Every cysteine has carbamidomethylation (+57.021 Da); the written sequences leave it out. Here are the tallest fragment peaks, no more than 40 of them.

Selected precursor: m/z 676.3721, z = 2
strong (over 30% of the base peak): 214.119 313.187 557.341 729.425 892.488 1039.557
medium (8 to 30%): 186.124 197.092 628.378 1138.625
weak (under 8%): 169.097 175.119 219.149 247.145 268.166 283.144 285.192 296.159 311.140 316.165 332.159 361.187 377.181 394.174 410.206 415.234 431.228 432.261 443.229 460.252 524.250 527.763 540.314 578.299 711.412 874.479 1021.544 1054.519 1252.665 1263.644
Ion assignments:
- y1+, 175.119
- y5+, 557.341
- y6+, 628.378
- y7+, 729.425
- y8+, 892.488
- y9+, 1039.557
- y10+, 1138.625
- y11+, 1252.665
- b2+, 214.119
- b3+, 313.187
- b4+, 460.252
- y5-NH3+, 540.314
- y7-H2O+, 711.412
- y8-H2O+, 874.479
- y9-H2O+, 1021.544
- b2-NH3+, 197.092
- b3-NH3+, 296.159
- b4-NH3+, 443.229
- a2+, 186.124
- a3+, 285.192
- a4+, 432.261
- internal-AP, 169.097
- internal-VF-CO, 219.149
- internal-VF, 247.145
- internal-FY-CO, 283.144
- internal-FY, 311.140
- internal-NVF, 361.187
- internal-VFY, 410.206
- internal-NVFY, 524.250
Peptide matches:
1. VNVFYTAPTAIR 0.99
Chemical formula: C63H98N16O17
Calculated mass: 1350.7296 Da
Precursor mass error: +0.0 ppm
Explained intensity: 94%
Cleavages seen: 8 of 11
Species: Aquifex aeolicus
Measured neutral mass: 1350.730 Da

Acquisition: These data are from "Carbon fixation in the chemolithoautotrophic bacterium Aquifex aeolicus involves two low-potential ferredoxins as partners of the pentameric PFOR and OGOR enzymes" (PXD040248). Sample source (organism): Aquifex aeolicus. Sample details: strain: VF5; material: cells; medium: SME mineral medium with thiosulfate under H2/CO2; time: late exponential phase; extract: total protein extract (5% SDS), S-Trap digestion. The proteins underwent trypsin digestion. Recorded with HCD fragmentation (instrument: Q Exactive).